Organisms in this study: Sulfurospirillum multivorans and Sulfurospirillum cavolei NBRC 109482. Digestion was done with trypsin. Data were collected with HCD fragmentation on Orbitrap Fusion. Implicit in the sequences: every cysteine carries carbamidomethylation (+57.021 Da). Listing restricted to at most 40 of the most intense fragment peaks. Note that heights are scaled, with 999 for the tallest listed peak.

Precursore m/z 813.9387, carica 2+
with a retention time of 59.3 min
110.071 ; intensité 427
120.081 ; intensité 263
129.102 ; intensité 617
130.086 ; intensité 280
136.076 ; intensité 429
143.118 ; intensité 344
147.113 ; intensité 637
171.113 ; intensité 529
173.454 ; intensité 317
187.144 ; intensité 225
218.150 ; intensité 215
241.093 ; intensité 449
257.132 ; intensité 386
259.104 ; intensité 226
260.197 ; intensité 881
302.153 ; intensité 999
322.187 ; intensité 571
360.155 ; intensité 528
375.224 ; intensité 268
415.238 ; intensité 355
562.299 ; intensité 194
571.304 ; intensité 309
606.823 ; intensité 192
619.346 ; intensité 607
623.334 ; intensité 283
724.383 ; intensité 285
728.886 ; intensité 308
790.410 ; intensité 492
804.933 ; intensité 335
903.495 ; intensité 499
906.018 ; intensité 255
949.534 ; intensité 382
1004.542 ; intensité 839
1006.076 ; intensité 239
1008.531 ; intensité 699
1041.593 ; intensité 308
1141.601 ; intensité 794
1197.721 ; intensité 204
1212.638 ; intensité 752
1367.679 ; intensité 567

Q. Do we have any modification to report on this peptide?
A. The answer is no.

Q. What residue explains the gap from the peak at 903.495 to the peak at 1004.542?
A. The step is 101.047; threonine (T) has residue mass 101.048 and matches it.

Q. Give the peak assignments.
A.
| m/z | ion |
|---|---|
| 147.113 | y1 |
| 260.197 | y2 |
| 375.224 | y3 |
| 619.346 | y5 |
| 790.410 | y7 |
| 903.495 | y8 |
| 1004.542 | y9 |
| 1141.601 | y10 |
| 571.304 | y10++ |
| 1212.638 | y11 |
| 606.823 | y11++ |
| 728.886 | y13++ |
| 171.113 | b2 |
| 302.153 | b3 |
| 415.238 | b4 |
| 623.334 | b6 |
| 724.383 | b7 |
| 1008.531 | b10 |
| 1367.679 | b13 |
| 129.102 | y1-H2O |
| 130.086 | y1-NH3 |
| 562.299 | y10-H2O++ |
| 143.118 | a2 |
| 804.933 | prec-H2O++ |
| 322.187 | IAH internal |
| 360.155 | PFD internal |
| 110.071 | imm H |
| 120.081 | imm F |

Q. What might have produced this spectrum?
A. AVMIAHTLGNPFDIK - 99%